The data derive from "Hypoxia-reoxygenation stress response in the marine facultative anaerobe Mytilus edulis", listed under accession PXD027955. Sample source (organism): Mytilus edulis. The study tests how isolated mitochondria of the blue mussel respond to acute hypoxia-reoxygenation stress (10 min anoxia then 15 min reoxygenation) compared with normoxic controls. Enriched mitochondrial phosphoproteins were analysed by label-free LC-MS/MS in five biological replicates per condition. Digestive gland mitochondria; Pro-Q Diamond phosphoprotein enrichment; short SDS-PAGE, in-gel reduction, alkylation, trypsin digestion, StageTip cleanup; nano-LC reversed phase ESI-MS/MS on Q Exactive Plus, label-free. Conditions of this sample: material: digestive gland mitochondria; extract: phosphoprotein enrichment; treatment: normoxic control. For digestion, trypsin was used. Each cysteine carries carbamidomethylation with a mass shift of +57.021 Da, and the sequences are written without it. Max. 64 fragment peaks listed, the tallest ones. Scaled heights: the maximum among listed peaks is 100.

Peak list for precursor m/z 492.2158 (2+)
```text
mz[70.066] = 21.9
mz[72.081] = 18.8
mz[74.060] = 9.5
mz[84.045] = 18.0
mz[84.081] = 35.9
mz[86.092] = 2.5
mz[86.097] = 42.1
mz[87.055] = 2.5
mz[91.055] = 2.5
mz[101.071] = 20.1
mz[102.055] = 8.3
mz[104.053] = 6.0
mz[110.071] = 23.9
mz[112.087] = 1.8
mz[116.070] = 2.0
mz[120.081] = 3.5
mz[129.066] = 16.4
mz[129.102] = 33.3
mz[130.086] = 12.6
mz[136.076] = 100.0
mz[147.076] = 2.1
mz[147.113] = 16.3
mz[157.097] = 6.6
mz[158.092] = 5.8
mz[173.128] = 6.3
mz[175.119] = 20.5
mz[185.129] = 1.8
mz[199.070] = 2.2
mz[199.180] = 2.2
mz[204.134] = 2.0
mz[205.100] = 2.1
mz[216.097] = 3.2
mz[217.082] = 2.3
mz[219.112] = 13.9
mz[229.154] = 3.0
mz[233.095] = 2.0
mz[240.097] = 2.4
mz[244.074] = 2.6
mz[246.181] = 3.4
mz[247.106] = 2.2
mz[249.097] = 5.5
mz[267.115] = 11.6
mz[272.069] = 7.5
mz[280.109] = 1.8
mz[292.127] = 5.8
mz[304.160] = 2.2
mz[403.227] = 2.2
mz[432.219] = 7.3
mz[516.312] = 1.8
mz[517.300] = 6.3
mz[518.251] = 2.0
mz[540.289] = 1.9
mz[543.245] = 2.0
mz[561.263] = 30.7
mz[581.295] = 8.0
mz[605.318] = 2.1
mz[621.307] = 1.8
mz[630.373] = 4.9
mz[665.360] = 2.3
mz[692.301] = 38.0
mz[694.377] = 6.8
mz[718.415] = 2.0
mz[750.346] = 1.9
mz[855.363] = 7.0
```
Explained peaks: Imm-E-H2O 84.045, a2 101.071, Imm-E 102.055, Imm-M 104.053, Imm-R-NH3 112.087, b2 129.066, Imm-Y 136.076, y1-NH3 158.092, y1 175.119, b3 292.127, y2 304.160, y3 432.219, y4-H2O 543.245, y4 561.263, y5 692.301, y6 855.363
Proposed peptides:
  GAYMEQER (confidence 0.99)
Modifications: none
Molecular formula: C40H62N12O15S
Matched intensity: 45%
Backbone bonds with an ion: 6 of 7
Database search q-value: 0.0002
Observed mass: 982.417 Da
Stretches of unproven order: G1-A2